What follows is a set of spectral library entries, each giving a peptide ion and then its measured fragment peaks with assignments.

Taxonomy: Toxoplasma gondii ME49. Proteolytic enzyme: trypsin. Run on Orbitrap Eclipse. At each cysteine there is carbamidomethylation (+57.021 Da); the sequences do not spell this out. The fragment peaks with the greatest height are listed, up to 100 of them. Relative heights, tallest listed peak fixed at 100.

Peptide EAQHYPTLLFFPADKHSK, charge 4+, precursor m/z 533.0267
109.323 3
110.071 12 imm(H)
120.081 77 imm(F)
129.102 17 y1-H2O
130.086 5 y1-NH3
136.075 21 imm(Y)
141.102 6
143.081 6
147.113 13 y1
161.091 6
171.114 6
173.092 9 a2
173.128 16
174.055 8
175.119 10
187.144 5 int(TL-CO)
199.180 42 int(LL-CO)
201.124 7
215.139 9 int(TL)
227.176 20 int(LL)
233.165 18 int(LF-CO)
234.144 6 y2
235.145 8
261.160 22 int(LF)
263.138 5
267.149 28
296.195 6
324.737 5
329.225 6
353.192 5 y3-H2O
361.153 6
371.203 17 y3
382.707 10 y7-H2O 2+
391.713 59 y7 2+
396.179 6
404.739 12
405.184 8 b7-H2O 2+
405.239 15
405.741 15
412.222 10 int(PADK)
420.204 6
438.723 7
439.226 10
448.197 29 b4-H2O
456.240 9 y8-H2O 2+
462.235 8
465.248 31 y8 2+
499.302 7 y4
515.257 9
531.268 12
538.782 21 y9 2+
583.264 10
585.816 8
590.330 6
595.322 15 y10 2+
608.322 6
611.260 56 b5-H2O
614.327 9 y5
629.271 8 b5
636.323 7
652.369 8
655.283 7
664.302 8
685.367 19 y6
686.308 22
704.372 13
712.427 6
742.843 10
754.406 6
764.400 7 y7-H2O
782.418 100 y7
791.348 20
803.439 13
805.400 9
808.469 24
809.334 10
809.476 36
904.429 9
922.443 12 b8-H2O
929.487 15 y8
1017.524 6
1076.562 8 y9
1077.551 6
1170.630 10
P(correct): 99%

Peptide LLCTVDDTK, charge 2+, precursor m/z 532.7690
84.044 3
84.081 3 imm(K-NH3)
86.096 66 imm(L/I)
101.071 2
110.071 3
129.102 8 y1-H2O
130.086 3 y1-NH3
131.118 3
133.043 17 imm(C(cam))
136.075 2
141.103 2
143.081 2
147.113 7 y1
171.077 4
173.129 2 int(TV-CO)
175.120 2
183.113 3 int(TV-H2O)
199.181 73 a2
201.124 38 int(TV)
201.144 3
203.102 4
203.430 2
227.176 21 b2
229.119 8
230.150 3 y2-H2O
231.099 3 y4-NH3 2+
234.091 4 int(CT-CO)
244.075 3 int(CT-H2O)
248.161 23 y2
262.086 6 int(CT)
274.122 3 int(LC)
284.163 2
294.148 4
343.144 3 int(CTV-H2O)
361.155 3 int(CTV)
363.189 11 y3
365.174 3
377.186 2
387.207 5 b3
410.681 3 y7-H2O 2+
418.675 2
419.685 5 y7 2+
431.180 2 int(TVDD)
476.241 2
478.216 16 y4
491.729 3
523.723 2
540.251 4
542.249 5
573.198 2
577.285 16 y5
591.209 10
604.245 5
606.250 5
620.327 2
660.320 3 y6-H2O
669.294 3
670.302 3
671.298 3
674.242 3
678.332 40 y6
688.329 2
692.262 2
706.344 3
708.345 2
712.318 3
712.450 2
729.347 3
734.310 2
735.296 4
770.344 5
772.343 10
820.350 9 y7-H2O
821.336 12 y7-NH3
835.338 3
836.338 11
838.361 100 y7
951.443 19 y8
P(correct): 99%

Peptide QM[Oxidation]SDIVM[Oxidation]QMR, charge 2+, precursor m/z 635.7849
101.071 4 a1
110.071 4
115.086 3
120.080 10
129.102 12
130.064 4
130.086 4
136.075 4
147.113 7
158.092 3 y1-NH3
159.113 7
166.098 6
167.081 14
171.113 3
175.119 16 y1
178.050 4
184.108 7
185.165 6
194.092 4
195.076 25
196.143 4
203.066 7
212.103 5 b2-CH4SO
214.155 5
237.123 4
258.090 7 b2-H2O
259.075 35 b2-NH3
261.155 10
276.103 8 b2
294.147 5
298.141 5
306.160 6 y2
322.921 4
346.108 9 b3-NH3
378.131 6
390.196 7
396.151 7
397.131 9
415.133 5
417.193 5 y3-NH3
434.220 14 y3
443.124 11
460.152 5 b4-H2O
461.136 34 b4-NH3
491.246 6
494.748 6
517.257 24 y4-CH4SO
548.269 13
562.782 30
564.233 7 y4-NH3
574.220 6 b5-NH3
581.255 39 y4
585.326 5
585.765 5
594.781 100
616.326 37 y5-CH4SO
617.313 4
619.306 14
626.783 50 p-H2O 2+
659.337 5
680.324 47 y5
703.379 7
706.339 28
723.335 6
729.410 29 y6-CH4SO
745.322 4
759.370 6
763.338 7
777.377 31
793.408 28 y6
809.420 8
844.439 12 y7-CH4SO
876.443 14
896.496 5
908.441 12 y7
917.408 21
931.468 48 y8-CH4SO
995.469 43 y8
1006.492 6
1014.497 6
1029.544 8
1030.487 22
1084.546 9
P(correct): 99%